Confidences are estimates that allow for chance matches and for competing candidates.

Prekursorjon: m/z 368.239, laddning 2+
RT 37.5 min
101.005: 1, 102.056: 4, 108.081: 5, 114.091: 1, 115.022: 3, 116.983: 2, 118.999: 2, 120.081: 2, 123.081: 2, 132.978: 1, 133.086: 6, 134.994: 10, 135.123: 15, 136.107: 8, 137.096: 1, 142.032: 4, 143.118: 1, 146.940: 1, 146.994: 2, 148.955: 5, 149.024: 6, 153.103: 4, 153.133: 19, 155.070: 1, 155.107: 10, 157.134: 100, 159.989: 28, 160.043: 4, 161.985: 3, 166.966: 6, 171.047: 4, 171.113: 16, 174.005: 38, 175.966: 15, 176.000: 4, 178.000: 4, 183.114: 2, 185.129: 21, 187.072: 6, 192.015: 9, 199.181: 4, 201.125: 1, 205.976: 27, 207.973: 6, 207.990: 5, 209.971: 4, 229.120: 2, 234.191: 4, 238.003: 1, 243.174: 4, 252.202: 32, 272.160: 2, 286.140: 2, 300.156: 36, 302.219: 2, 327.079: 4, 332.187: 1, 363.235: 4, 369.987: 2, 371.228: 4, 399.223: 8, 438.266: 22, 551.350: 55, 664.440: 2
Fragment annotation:
102.056 → imm(E)
135.123 → y1-H2O+
136.107 → y1-NH3+
143.118 → internal-LG-CO
153.133 → y1+
157.134 → a2+
171.113 → internal-LG
185.129 → b2+
187.072 → internal-GE
201.125 → internal-EV-CO
229.120 → internal-EV
234.191 → y2-H2O+
252.202 → y2+
286.140 → internal-GEV
300.156 → internal-LGE
363.235 → y3-H2O+
399.223 → internal-LGEV
438.266 → y4+
551.350 → y5+
664.440 → y6+
Proposed peptide: AILGEVK[+6.0201]
Chance of being right: 99%
Theoretical neutral mass: 734.4634 Da | Matched intensity: 59% | Protein: Elongation factor 1-gamma (Eef1g, Q9D8N0) | Location: 202-208 | Taxon: Mus musculus

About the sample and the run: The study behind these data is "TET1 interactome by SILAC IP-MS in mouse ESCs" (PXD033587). Taxon: Mus musculus. Conditions of this sample: material: embryonic stem cells; silac mix: Tet1 FLAG IP (light) vs empty vector IP (heavy). Digestion protease: trypsin. Measured on LTQ Orbitrap Velos (HCD).